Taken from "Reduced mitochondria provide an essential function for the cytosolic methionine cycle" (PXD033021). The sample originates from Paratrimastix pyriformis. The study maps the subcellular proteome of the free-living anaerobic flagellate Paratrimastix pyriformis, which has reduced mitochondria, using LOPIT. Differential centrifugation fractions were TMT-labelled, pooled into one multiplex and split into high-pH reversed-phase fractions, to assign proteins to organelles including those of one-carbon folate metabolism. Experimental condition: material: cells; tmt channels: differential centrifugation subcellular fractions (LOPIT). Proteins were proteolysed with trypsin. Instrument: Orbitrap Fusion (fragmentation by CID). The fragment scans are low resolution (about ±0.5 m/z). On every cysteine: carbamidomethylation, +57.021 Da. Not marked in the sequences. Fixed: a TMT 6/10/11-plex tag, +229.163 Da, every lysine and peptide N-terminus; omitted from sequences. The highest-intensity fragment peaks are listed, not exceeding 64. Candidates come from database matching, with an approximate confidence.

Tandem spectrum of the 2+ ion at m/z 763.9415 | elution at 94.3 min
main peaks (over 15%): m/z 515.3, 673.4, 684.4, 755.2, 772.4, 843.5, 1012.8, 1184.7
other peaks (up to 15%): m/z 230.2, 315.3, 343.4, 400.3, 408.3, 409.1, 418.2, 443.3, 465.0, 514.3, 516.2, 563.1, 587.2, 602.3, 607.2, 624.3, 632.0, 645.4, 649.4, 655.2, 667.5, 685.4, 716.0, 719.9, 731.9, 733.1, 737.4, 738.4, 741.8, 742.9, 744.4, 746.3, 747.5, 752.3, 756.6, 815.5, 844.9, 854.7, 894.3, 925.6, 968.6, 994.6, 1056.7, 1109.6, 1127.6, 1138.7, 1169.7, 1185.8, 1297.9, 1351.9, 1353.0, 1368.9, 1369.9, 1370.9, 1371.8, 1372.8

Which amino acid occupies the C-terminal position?
That is arginine (R).

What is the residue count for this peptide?
It contains 13 residues.

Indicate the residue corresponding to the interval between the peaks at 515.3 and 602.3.
Gap of 87.0 observed, consistent with residue mass 87.0 for serine (S).

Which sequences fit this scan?
LGDSAVAPPTLTR
Chance of being right: 0.99
Lower-ranked matches: none found

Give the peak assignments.
1012.8 [y10] | 515.3 [b3] | 843.5 [b7] | 755.2 [parent-H2O^2] | 684.4 [y6] | 673.4 [b5] | 1184.7 [y12] | 772.4 [b6] | 854.7 [y8] | 667.5 [y6-NH3] | 925.6 [y9] | 602.3 [b4] | 343.4 [b1] | 516.2 [b3 iso1] | 315.3 [a1] | 1353.0 [b12] | 1138.7 [b10] | 645.4 [a5] | 685.4 [y6 iso1] | 400.3 [b2] | 815.5 [a7] | 994.6 [y10-H2O] | 1127.6 [y11] | 737.4 [y7-H2O] | 1109.6 [y11-H2O] | 1185.8 [y12 iso1]

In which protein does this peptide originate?
Multi antimicrobial extrusion (PAPYR_9312, A0ABQ8U8N9), residues 568 to 580.

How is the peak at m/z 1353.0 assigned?
Assignment for m/z 1353.0: b12, i.e. the first 12 residues (LGDSAVAPPTLT), charge 1+.

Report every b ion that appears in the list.
b1, b2, b3, b4, b5, b6, b7, b10 and b12.

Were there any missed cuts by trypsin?
The peptide contains none.